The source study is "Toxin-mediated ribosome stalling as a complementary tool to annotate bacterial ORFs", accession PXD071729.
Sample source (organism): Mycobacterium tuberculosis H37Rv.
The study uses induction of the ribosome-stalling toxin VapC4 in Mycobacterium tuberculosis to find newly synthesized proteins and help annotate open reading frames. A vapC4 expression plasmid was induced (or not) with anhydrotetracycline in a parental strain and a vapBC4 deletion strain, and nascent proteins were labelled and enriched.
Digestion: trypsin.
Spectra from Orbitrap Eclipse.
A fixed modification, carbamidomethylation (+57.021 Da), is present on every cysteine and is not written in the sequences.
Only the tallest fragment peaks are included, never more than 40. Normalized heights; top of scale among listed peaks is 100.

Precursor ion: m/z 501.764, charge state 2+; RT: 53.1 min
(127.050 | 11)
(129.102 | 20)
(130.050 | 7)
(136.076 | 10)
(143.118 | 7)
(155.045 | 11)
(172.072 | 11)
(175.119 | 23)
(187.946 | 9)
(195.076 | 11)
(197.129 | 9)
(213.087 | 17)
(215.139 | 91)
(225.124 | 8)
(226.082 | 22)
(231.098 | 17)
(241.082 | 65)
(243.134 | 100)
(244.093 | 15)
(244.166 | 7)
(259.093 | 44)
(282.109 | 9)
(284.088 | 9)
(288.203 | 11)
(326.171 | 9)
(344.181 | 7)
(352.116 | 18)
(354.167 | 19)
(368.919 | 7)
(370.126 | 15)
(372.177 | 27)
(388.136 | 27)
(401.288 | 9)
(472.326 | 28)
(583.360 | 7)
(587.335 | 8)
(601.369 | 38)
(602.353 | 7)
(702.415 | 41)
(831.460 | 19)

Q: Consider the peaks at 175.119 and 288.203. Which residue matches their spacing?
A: Difference 113.084, in line with leucine or isoleucine (L/I) (residue mass 113.084).

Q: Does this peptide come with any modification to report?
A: No, none.

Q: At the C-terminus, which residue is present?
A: That is arginine (R).

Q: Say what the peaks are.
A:
- 175.119: y(1)
- 288.203: y(2)
- 401.288: y(3)
- 472.326: y(4)
- 601.369: y(5)
- 702.415: y(6)
- 831.460: y(7)
- 172.072: b(2)
- 583.360: y(5)-H2O
- 155.045: b(2)-NH3
- 284.088: b(3)-NH3

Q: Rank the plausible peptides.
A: GNETEALLR - confident, 99%